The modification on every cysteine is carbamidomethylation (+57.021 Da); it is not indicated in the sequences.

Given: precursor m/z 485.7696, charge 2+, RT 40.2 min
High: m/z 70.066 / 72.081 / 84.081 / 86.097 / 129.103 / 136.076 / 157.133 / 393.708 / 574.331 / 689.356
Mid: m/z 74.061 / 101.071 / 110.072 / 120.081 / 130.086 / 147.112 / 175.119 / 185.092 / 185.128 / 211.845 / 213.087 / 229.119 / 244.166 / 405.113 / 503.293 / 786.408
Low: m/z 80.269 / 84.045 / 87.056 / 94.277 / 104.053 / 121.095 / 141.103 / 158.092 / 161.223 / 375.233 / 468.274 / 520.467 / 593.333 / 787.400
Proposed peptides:
1. ALPDAQTVR (0.95)
Chemical formula: C41H71N13O14; Intensity explained: 64%; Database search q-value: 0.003; Neutral mass: 969.525 Da
Fragment annotation: 86.097 -> imm. L/I; 70.066 -> imm. P; 72.081 -> imm. V; 157.133 -> a2; 574.331 -> y5; 393.708 -> y7^2+; 689.356 -> y6; 213.087 -> internal PD; 175.119 -> y1; 786.408 -> y7; 101.071 -> imm. Q; 185.092 -> internal PD-CO; 74.061 -> imm. T; 503.293 -> y4; 185.128 -> b2; 158.092 -> y1-NH3; 375.233 -> y3; 84.045 -> imm. Q-NH3

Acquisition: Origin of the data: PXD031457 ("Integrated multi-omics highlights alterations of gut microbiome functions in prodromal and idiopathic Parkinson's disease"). Sample conditions: organism: human gut metagenome; material: feces; clinical group: idiopathic REM sleep behaviour disorder. Digest: trypsin. Instrument for these spectra: Q Exactive HF.